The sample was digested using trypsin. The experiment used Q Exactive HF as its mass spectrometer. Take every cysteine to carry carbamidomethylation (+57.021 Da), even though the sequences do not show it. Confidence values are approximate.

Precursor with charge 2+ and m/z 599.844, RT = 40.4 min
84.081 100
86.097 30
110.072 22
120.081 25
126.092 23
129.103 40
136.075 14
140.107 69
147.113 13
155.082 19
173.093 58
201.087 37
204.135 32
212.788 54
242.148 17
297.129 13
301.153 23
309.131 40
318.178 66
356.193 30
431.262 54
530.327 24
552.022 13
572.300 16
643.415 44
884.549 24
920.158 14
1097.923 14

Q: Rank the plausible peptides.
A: AENGK(prop)LVINGK (confidence 0.90)

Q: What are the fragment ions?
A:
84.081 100 imm(K-NH3)
86.097 30 imm(L/I)
110.072 22 ?
120.081 25 ?
126.092 23 ?
129.103 40 y1-H2O
136.075 14 ?
140.107 69 ?
147.113 13 y1
155.082 19 ?
173.093 58 a2
201.087 37 b2
204.135 32 y2
212.788 54 ?
242.148 17 int. GK(prop)
297.129 13 ?
301.153 23 y3-NH3
309.131 40 ?
318.178 66 y3
356.193 30 int. NGK(prop)
431.262 54 y4
530.327 24 y5
552.022 13 ?
572.300 16 ?
643.415 44 y6
884.549 24 y8
920.158 14 ?
1097.923 14 ?

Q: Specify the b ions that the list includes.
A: b2.